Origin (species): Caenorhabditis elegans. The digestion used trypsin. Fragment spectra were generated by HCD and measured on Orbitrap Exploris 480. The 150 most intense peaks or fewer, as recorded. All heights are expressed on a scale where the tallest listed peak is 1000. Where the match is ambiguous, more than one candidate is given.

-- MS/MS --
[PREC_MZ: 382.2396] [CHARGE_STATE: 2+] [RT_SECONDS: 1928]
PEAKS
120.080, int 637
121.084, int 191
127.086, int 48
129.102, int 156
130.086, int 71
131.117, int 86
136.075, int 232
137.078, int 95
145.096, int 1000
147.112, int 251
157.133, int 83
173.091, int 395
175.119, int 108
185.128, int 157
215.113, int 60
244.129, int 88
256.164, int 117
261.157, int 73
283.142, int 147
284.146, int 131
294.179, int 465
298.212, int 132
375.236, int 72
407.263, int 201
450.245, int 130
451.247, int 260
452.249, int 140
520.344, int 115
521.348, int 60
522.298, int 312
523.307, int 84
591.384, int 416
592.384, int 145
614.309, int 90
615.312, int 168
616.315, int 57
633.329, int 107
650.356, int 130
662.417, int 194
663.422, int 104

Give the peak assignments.
147.112: y1 +K
294.179: y2 +F
407.263: y3 +I
520.344: y4 +I
591.384: y5 +A
662.417: y6 +A
173.091: b2 +TA
244.129: b3 +A
129.102: y1-H2O
130.086: y1-NH3
145.096: a2
157.133: int(AI-CO)
185.128: int(AI)
256.164: int(AAI)
261.157: int(IF)
298.212: int(AII)
120.080: Imm-F
521.348: y4 isotope
592.384: y5 isotope
663.422: y6 isotope

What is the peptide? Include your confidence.
TAAIIFK (very strong, 99%)

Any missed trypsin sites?
It has none.

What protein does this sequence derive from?
Rod_C domain-containing protein (CELE_F56G4.6, Q9XUY0), residues 148 to 154.

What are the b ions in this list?
b2 and b3.